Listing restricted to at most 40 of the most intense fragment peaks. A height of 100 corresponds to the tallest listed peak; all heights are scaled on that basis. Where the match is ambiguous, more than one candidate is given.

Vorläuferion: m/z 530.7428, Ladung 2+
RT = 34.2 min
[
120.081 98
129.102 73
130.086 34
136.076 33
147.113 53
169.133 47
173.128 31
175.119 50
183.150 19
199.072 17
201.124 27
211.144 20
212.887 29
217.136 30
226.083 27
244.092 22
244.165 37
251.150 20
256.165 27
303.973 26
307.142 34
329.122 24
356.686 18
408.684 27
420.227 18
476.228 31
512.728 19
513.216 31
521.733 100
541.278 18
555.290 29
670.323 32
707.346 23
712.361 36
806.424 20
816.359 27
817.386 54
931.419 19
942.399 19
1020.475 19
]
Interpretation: ENFEVLC[+57.0215]K, carrying a sodium ion in place of a proton (+21.982 Da) at an undetermined site (90%)
Species: Bos taurus
Precursor neutral mass: 1059.471 Da
Annotation: 120.08: immonium F, 129.10: y1-H2O, 130.09: y1-NH3, 147.11: y1, 226.08: b2-H2O, 244.09: b2, 307.14: y2, 420.23: y3, 521.73: parent-H2O++, 670.32: y5, 817.39: y6, 931.42: y7

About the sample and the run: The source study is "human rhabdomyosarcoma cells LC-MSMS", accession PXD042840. The biological material was derived from Homo sapiens. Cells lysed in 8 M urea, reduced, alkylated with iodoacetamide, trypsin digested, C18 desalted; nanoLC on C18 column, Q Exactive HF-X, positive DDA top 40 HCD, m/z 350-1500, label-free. Enzyme: trypsin. Fragment ions were generated by HCD.